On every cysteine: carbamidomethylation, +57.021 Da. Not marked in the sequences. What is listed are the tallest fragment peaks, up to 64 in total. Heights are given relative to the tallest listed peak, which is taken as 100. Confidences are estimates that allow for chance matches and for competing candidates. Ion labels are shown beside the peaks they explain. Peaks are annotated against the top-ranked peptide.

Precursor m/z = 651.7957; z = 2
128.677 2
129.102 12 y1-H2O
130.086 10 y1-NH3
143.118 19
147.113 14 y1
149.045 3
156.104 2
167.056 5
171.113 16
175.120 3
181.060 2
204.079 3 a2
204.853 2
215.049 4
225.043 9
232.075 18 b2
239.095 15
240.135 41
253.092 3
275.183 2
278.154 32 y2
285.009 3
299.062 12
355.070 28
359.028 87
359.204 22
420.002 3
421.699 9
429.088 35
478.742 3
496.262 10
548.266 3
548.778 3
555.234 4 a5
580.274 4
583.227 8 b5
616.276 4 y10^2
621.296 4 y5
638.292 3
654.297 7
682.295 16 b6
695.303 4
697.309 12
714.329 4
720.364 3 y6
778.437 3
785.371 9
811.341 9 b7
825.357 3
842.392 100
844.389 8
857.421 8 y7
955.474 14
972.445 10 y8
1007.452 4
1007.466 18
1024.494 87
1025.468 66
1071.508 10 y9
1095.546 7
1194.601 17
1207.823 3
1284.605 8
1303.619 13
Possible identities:
* ACVDHVEVDMK	99%
Elemental formula: C53H87N15O19S2
Monoisotopic mass: 1301.5744 Da
Mass error: +1.9 ppm
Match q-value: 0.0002
Precursor neutral mass: 1301.577 Da

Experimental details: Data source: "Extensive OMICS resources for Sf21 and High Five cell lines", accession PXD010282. Organisms in this study: Spodoptera frugiperda and Trichoplusia ni. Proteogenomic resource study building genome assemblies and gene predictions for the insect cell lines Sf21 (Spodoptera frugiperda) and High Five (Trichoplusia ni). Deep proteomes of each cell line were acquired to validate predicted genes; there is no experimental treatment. Proteins were cut into peptides with trypsin. Multiply charged fragments may be listed at their singly charged m/z, since the data were charge-deconvoluted.